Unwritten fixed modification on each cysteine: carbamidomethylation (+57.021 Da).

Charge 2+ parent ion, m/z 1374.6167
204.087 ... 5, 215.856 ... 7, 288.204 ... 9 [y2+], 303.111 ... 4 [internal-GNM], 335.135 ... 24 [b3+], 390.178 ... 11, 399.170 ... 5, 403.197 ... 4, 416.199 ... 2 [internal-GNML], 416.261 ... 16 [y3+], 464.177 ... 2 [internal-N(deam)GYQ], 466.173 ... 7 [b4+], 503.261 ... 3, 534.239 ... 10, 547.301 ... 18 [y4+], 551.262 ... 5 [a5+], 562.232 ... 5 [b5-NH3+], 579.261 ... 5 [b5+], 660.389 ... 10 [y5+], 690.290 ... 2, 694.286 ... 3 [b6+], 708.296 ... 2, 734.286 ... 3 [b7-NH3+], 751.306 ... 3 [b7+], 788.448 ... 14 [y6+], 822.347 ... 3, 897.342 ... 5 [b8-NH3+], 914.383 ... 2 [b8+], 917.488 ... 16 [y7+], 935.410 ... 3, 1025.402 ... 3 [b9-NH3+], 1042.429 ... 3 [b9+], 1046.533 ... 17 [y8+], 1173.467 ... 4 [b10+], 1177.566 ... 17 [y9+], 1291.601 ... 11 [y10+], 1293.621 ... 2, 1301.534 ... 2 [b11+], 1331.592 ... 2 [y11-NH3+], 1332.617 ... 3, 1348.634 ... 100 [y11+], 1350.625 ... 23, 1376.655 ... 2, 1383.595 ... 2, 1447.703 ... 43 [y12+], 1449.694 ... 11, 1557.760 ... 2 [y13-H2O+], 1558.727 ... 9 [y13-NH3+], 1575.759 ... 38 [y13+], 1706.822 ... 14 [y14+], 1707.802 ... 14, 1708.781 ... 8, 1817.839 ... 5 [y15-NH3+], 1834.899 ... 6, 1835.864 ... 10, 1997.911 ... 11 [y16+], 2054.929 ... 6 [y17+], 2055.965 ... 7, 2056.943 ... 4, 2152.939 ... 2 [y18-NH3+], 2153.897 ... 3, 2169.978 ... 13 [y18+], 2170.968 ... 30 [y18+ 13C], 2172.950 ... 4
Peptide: YGNMLN(deam)GYQMQVGNMEEQLMQLR (secure, 99%)
Chemical formula: C115H182N32O38S4 | Precursor error: +0.5 ppm | Cleavages seen: 19 of 22 | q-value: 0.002 | Protein: Keratin 91 (krt91, Q6DHB6) | Residues: 354-376 | Organism: Danio rerio | Observed mass: 2747.219 Da | Order taken from the database: Y1-N3, L22-R23

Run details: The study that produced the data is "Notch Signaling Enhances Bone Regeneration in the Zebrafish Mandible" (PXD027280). The sample was sourced from Danio rerio. Proteolytic enzyme: trypsin. The mass spectrometer used for acquisition was Q Exactive HF. Fragment peaks have been charge-reduced to 1+ wherever their charge could be determined.